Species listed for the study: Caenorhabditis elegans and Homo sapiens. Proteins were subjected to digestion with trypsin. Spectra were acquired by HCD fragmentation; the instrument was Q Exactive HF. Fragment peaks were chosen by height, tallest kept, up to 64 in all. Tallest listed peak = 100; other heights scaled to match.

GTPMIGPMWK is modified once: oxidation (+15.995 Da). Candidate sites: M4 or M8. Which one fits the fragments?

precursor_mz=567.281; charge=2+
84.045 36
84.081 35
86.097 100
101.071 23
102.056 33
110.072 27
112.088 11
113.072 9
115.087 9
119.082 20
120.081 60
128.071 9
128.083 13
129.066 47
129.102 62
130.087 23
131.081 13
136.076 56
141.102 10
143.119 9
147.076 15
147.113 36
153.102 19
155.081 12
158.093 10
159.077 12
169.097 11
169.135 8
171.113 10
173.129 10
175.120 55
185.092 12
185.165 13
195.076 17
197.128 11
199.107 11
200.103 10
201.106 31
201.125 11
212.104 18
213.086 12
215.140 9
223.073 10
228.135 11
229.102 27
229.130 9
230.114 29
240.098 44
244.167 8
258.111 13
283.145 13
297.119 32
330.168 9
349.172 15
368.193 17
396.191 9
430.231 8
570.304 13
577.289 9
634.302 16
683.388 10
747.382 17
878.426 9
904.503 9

So it is M8: GTPMIGPM[Oxidation]WK. On the basis of y4 at 577.289, y5 at 634.302 and y6 at 747.382, the site that fits is M8, not M4.

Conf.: very high, 99%
Peak labels:
84.08  immonium K-NH3
86.10  immonium L/I
129.10  y1-H2O
130.09  y1-NH3
131.08  a2
147.11  y1
159.08  b2
228.14  a3
570.30  y5-CH4SO
577.29  y4
634.30  y5
683.39  y6-CH4SO
747.38  y6
878.43  y7